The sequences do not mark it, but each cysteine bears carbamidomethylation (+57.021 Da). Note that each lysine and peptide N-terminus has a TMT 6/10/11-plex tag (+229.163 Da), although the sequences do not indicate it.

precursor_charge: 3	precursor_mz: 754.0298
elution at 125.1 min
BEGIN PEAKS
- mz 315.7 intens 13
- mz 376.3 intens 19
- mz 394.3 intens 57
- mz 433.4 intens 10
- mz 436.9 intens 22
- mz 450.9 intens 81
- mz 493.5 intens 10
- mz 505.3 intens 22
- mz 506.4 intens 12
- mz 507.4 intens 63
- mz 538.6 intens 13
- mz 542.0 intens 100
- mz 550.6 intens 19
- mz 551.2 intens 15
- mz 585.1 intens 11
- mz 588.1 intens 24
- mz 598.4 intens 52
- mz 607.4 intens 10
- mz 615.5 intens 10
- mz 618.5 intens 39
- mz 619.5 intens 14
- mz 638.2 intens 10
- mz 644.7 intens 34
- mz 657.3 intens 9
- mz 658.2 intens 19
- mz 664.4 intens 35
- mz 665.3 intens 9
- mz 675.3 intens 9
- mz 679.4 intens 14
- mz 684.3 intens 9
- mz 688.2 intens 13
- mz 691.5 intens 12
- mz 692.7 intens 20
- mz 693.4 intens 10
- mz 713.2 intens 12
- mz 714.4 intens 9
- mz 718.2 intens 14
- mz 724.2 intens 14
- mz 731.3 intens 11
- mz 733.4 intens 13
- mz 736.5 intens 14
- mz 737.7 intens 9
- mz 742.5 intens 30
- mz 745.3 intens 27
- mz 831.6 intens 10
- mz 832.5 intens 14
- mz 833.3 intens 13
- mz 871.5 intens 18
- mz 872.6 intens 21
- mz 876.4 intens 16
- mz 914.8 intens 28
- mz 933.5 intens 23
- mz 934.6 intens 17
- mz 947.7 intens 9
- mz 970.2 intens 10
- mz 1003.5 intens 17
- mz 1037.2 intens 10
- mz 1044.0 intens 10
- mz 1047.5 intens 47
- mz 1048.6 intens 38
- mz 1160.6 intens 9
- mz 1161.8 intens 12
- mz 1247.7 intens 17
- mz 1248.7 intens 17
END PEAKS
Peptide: MCHEILSINGYDEFFR, confident
Modifications: only the fixed ones | Formula: C98[13C]4H151N24[15N]O29S2 | Calculated monoisotopic mass: 2259.0656 Da | Explained intensity: 40% | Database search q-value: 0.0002 | Protein: Ubiquitinconjugating enzyme subfamily protein (PAPYR_6789, A0ABQ8UK41) | Position in protein: 484-499
Fragment assignments: 450.9 is b5^2+, 507.4 is b6^2+, 394.3 is b4^2+, 598.4 is y4, 1047.5 is y8, 1048.6 is y8 13C, 664.4 is b9^2+, 933.5 is y7, 692.7 is b10^2+, 658.2 is b3, 1247.7 is y10, 934.6 is y7 13C, 876.4 is y6, 713.2 is y5, 607.4 is b8^2+, 970.2 is b14^2+, 1160.6 is y9

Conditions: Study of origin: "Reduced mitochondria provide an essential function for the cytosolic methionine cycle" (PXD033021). Sample origin: Paratrimastix pyriformis. Sample conditions: material: cells; tmt channels: differential centrifugation subcellular fractions (LOPIT). The digest was prepared with trypsin. Data were collected with CID fragmentation on Orbitrap Fusion. Low-resolution MS/MS; allow 0.5 m/z on fragment masses.